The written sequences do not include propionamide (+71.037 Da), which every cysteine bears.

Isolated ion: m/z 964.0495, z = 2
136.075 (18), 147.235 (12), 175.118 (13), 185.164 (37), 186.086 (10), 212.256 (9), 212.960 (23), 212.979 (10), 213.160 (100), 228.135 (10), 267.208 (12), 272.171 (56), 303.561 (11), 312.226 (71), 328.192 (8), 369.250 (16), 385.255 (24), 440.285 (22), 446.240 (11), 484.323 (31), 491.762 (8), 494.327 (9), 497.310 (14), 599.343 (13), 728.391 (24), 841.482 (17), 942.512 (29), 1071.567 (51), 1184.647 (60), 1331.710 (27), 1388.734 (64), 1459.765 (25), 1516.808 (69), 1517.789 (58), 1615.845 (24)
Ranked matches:
1. VLVVGAGFLETIEDVLPR, 0.99
Mods: none
Theoretical neutral mass: 1926.0826 Da
Bonds covered: 16 of 17
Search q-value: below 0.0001
Peak identities:
- 175.118: y1
- 185.164: a2
- 186.086: GAG internal
- 213.160: b2
- 228.135: VGA internal
- 272.171: y2
- 312.226: b3
- 369.250: LVVG internal
- 385.255: y3
- 484.323: y4
- 599.343: y5
- 728.391: y6
- 841.482: y7
- 942.512: y8
- 1071.567: y9
- 1184.647: y10
- 1331.710: y11
- 1388.734: y12
- 1459.765: y13
- 1516.808: y14
- 1615.845: y15

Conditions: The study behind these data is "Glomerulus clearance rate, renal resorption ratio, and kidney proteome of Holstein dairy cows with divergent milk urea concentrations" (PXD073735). The analysed material came from Bos taurus. The sample: strain: German Holstein; material: kidney cortex and medulla; medium: total mixed ration, 15% crude protein. The protein sample was treated with trypsin for digestion. Instrument of acquisition: Q Exactive HF.